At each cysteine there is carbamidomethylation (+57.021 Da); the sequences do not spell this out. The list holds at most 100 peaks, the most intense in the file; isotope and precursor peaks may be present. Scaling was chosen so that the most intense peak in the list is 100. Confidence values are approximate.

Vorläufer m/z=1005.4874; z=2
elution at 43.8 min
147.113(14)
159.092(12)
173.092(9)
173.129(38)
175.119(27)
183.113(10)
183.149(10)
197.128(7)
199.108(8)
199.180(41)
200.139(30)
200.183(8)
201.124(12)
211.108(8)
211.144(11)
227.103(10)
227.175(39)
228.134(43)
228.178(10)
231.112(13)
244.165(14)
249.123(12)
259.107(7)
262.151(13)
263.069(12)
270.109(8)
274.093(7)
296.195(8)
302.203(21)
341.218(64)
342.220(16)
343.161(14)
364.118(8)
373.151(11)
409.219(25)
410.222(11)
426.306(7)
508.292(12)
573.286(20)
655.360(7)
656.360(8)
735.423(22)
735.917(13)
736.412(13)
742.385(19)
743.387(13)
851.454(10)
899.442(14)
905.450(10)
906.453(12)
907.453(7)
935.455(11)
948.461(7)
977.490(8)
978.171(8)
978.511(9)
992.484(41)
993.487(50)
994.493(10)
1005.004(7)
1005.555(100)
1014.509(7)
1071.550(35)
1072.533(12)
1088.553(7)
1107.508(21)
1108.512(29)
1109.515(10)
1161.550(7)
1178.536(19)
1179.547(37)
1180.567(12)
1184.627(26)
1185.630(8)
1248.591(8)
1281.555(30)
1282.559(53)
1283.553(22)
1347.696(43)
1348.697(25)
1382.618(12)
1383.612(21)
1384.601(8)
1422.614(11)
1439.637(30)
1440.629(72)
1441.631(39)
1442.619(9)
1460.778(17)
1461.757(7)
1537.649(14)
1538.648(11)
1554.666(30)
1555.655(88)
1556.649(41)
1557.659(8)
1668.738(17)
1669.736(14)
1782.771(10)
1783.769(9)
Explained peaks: 159.09 W immonium, 175.12 y1, 263.07 b2, 364.12 b3, 851.45 y7, 1014.51 y8, 1071.55 y9, 1184.63 y10, 1185.63 y10+i, 1347.70 y11, 1348.70 y11+i, 1460.78 y12
Candidates, best first: {"M(+15.99)DTWLYLGYEYVTALR": "probable"}
Modified residues: oxidation on M1
Precursor error: -0.1 ppm
Share of listed intensity explained: 12%
Backbone bonds with an ion: 9 of 15
Residues the ladder does not order: M1-D2, E10-L15

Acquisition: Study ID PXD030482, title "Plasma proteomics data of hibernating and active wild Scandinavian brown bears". Biological source: Ursus arctos arctos. Plasma proteomics of wild subadult Scandinavian brown bears sampled during hibernation (winter) and in the active state (summer). Paired winter and summer samples from the same bears allow identification of proteins linked to hibernation physiology. Conditions of this sample: material: blood plasma (EDTA); extract: 50K MWCO filter permeate. Enzyme used for proteolysis: trypsin. MS instrument: Q Exactive HF | fragmentation: HCD.